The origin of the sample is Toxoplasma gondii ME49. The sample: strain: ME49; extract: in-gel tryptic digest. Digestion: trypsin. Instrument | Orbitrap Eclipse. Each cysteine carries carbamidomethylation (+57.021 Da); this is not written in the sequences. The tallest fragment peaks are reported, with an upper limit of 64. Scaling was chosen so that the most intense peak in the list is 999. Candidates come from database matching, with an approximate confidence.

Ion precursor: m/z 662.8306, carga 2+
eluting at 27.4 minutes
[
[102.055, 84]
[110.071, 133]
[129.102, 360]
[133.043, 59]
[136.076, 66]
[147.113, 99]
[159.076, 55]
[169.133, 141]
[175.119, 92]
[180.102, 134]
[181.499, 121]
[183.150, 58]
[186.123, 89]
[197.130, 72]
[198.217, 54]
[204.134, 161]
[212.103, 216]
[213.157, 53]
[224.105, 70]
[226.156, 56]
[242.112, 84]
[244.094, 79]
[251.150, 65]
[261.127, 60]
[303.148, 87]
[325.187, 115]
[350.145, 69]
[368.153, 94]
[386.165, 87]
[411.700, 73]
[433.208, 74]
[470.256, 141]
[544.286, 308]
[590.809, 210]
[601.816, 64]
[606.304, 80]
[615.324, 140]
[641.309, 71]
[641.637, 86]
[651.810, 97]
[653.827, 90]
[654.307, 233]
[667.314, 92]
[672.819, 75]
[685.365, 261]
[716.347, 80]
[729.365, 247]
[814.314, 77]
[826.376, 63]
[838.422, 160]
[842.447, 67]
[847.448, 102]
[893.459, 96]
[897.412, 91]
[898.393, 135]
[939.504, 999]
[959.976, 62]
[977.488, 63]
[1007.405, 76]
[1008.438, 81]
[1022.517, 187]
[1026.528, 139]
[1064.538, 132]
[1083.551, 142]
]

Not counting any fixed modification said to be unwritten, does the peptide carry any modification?
No, nothing to report.

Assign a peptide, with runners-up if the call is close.
SGPGSPLNAPSGAGR (highly likely, 90%)

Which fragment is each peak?
* 175.119 = y1
* 212.103 = int(GPG)
* 224.105 = b3-18
* 242.112 = b3
* 325.187 = int(PLN)
* 368.153 = b5-18
* 386.165 = b5
* 470.256 = y10^2
* 544.286 = y6
* 590.809 = y13^2
* 615.324 = y7
* 653.827 = precursor-18^2
* 729.365 = y8
* 842.447 = y9
* 939.504 = y10
* 1026.528 = y11
* 1083.551 = y12